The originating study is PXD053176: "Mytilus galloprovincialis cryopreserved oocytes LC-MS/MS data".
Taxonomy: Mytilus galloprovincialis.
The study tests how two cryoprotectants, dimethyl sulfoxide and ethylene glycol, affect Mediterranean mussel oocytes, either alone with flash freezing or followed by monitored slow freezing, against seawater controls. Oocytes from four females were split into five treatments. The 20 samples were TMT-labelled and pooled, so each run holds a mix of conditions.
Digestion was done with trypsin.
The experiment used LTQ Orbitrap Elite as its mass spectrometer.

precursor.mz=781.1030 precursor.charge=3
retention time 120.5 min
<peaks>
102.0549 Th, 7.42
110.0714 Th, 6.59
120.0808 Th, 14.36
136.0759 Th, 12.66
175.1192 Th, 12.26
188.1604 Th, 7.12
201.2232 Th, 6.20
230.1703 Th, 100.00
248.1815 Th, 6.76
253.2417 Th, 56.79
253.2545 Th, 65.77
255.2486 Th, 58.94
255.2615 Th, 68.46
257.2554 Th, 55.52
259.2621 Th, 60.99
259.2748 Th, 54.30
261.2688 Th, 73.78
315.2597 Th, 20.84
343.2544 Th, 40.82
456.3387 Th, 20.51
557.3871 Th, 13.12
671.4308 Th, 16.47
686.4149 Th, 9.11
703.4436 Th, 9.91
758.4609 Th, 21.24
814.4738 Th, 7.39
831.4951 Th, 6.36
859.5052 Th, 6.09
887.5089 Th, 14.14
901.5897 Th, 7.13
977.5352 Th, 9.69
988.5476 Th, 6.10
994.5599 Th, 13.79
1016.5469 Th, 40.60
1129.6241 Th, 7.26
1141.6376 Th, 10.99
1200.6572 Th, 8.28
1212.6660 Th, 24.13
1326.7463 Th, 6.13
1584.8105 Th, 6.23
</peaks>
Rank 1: (+229.16)-LITNSEEIAFYQGNK(+229.16)R (secure)
Mods: a TMT 6/10/11-plex tag on the N-terminus and a TMT 6/10/11-plex tag on K15 | Chemical formula: C99[13C]8H171N25[15N]2O31 | Monoisotopic mass: 2340.2843 Da | Cleavages seen: 13 of 15 | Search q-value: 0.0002 | Measured neutral mass: 2340.287 Da
Peak labels: {"102.0549": "immonium E", "120.0808": "immonium F", "136.0759": "immonium Y", "175.1192": "y1", "230.1703": "intact tag", "315.2597": "a1", "343.2544": "b1", "456.3387": "b2", "557.3871": "b3", "671.4308": "b4", "686.4149": "y4-NH3", "703.4436": "y4", "758.4609": "b5", "814.4738": "y5-NH3", "831.4951": "y5", "859.5052": "a6", "887.5089": "b6", "977.5352": "y6-NH3", "988.5476": "a7", "994.5599": "y6", "1016.5469": "b7", "1129.6241": "b8", "1141.6376": "y7", "1200.6572": "b9", "1212.6660": "y8"}